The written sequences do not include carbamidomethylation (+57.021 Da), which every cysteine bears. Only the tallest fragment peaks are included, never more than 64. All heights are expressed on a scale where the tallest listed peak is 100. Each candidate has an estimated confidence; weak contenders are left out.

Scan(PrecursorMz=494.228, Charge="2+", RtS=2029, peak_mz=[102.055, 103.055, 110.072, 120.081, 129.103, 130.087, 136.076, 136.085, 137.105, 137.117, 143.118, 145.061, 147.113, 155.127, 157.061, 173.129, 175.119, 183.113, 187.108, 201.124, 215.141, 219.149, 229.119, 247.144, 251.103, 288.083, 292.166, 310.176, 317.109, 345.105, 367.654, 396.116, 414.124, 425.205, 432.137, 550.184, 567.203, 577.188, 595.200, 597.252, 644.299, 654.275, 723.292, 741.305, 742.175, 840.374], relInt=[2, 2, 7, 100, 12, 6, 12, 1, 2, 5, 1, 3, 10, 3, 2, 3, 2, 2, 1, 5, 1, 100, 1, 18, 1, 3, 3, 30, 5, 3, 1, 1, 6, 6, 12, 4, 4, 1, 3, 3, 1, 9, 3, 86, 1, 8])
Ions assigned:
ion	m/z
imm(F)	120.081
y1-H2O	129.103
y1-NH3	130.087
imm(Y)	136.076
int(SG)	145.061
y1	147.113
int(VS)	187.108
a2	219.149
b2	247.144
int(GDD)	288.083
y2-H2O	292.166
y2	310.176
int(SGGD)	317.109
int(GGDD)	345.105
y3	425.205
y5	597.252
y6	654.275
y7-H2O	723.292
y7	741.305
y8	840.374
Interpretation: FVSGGDDYK
How sure: 99%
Intensity explained: 85%; Protein match: Coatomer subunit alpha (COPA, P53621); Observed mass: 986.441 Da; Order taken from the database: G5-D6

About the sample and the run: Species: Homo sapiens. Conditions of this sample: material: formalin-fixed paraffin-embedded tumor tissue; clinical group: diffuse large B-cell lymphoma; mixed: patient tumor and super-SILAC cell line standard; extract: tryptic peptides, strong anion exchange fractionation. Fragmentation by HCD.